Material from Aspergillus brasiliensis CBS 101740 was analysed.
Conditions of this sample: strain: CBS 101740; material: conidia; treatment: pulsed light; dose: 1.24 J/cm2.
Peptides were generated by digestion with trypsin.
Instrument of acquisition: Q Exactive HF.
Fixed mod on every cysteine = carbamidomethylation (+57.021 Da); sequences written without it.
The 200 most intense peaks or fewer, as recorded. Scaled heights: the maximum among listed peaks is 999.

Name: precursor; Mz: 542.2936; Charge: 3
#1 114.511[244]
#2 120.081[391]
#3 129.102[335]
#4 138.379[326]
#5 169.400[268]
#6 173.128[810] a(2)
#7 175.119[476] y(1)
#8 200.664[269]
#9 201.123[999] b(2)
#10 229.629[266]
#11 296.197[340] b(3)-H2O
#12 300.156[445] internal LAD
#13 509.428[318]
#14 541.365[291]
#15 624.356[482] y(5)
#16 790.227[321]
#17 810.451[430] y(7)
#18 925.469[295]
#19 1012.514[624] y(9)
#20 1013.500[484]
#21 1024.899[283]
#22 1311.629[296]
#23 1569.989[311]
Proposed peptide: LSLADISDSVLQHAR, probability 90%
PTMs: none | Error: +0.6 ppm | Intensity explained: 50% | Cleavages seen: 5 of 14 | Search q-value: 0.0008 | Protein: Uncharacterized protein (ASPBRDRAFT_178039, A0A1L9UK32) | Protein's organism: Aspergillus brasiliensis | Order not fixed by the main ion series: L1-S2, L3-I6, S7-D8, S9-V10, L11-A14